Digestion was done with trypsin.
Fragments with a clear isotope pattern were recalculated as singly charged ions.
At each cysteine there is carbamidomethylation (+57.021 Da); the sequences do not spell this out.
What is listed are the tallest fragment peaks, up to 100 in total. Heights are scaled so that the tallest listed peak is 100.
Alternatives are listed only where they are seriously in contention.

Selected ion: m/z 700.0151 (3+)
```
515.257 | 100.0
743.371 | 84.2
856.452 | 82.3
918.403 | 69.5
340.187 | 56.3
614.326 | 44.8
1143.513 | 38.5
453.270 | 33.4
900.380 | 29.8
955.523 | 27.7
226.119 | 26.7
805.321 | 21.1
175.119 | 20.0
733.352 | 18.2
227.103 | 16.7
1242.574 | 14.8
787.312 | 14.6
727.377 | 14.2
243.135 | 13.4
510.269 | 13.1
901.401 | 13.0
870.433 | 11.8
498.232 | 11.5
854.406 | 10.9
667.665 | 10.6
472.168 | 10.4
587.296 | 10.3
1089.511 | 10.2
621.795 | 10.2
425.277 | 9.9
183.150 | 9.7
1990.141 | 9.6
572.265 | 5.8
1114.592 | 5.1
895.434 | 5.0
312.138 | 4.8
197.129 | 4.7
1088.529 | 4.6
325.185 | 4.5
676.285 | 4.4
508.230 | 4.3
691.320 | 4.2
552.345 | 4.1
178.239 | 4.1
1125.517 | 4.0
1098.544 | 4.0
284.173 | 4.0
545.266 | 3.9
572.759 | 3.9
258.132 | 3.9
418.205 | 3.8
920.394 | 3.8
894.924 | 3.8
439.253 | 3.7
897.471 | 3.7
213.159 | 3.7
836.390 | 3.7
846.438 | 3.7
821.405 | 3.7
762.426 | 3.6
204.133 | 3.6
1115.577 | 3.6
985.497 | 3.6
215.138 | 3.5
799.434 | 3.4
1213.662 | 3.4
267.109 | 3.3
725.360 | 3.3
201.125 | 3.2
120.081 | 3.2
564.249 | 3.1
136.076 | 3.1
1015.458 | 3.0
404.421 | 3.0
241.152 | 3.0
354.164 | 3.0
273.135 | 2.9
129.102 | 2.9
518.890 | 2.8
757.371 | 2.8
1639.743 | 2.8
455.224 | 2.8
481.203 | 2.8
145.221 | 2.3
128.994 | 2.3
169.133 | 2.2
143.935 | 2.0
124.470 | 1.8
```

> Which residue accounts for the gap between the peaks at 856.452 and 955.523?
The interval measures 99.071 and matches valine (V), residue mass 99.068.

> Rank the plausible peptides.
{"EYM[+15.9949]VHELPQVLEVPQDR": "99%"}

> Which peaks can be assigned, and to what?
175.119: y1, 418.205: y3, 515.257: y4, 258.132: y4(2+), 614.326: y5, 743.371: y6, 856.452: y7, 955.523: y8, 805.321: b6, 918.403: b7, 1015.458: b8, 508.230: b8(2+), 1143.513: b9, 572.265: b9(2+), 1242.574: b10, 621.795: b10(2+), 498.232: y4-NH3, 725.360: y6-H2O, 787.312: b6-H2O, 854.406: b7-CH4SO, 169.133: int. VP-CO, 197.129: int. VP, 213.159: int. VL, 215.138: int. EL-CO, 226.119: int. PQ, 243.135: int. EL, 267.109: int. HE, 325.185: int. PQV, 340.187: int. ELP, 439.253: int. LEVP, 136.076: immonium Y

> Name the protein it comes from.
Constitutive coactivator of PPAR-gamma-like protein 1 isoform X1 (LOC113502610, A0A7E5WH63, Trichoplusia ni), residues 203 to 219.

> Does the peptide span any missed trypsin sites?
No site was missed.

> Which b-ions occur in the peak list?
b6, b7, b8, b9 and b10.